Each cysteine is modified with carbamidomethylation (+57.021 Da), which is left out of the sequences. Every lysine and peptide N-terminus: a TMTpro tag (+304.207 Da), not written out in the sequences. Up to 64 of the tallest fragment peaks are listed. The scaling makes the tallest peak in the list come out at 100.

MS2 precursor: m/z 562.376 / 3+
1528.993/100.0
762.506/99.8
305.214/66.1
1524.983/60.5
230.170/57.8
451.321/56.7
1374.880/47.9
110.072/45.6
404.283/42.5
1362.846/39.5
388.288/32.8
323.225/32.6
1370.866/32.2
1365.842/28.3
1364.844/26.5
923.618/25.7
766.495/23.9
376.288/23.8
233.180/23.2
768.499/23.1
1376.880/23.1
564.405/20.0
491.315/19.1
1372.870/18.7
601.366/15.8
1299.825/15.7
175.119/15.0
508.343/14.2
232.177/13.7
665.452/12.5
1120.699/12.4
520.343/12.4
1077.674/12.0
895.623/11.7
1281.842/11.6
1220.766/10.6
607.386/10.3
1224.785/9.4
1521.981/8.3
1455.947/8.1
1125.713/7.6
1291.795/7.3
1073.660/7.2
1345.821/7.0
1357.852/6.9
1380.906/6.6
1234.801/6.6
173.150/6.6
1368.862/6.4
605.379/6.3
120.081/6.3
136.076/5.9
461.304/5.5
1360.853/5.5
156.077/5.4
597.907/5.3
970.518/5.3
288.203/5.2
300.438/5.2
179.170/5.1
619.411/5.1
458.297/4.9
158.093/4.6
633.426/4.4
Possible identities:
#1 VSKPTLK [99%]
PTMs: only the fixed ones
Bonds covered: 6 of 6
Protein's organism: Homo sapiens
Measured neutral mass: 1684.106 Da
Specificity: one end was not made by the enzyme
Order not fixed by the main ion series: none
Peak assignments:
m/z 762.506: y4
m/z 305.214: whole tag
m/z 451.321: y1
m/z 404.283: b1
m/z 923.618: b3
m/z 376.288: a1
m/z 564.405: y2
m/z 491.315: b2
m/z 665.452: y3
m/z 895.623: a3
m/z 1281.842: y6
m/z 1234.801: b6
m/z 597.907: y5(2+)

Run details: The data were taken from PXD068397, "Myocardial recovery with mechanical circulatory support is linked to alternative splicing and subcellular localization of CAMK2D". Sampled organism(s): Homo sapiens. The protease used was trypsin. MS/MS acquired on Q Exactive HF-X. The software merged each recognised isotope cluster into one peak at charge 1.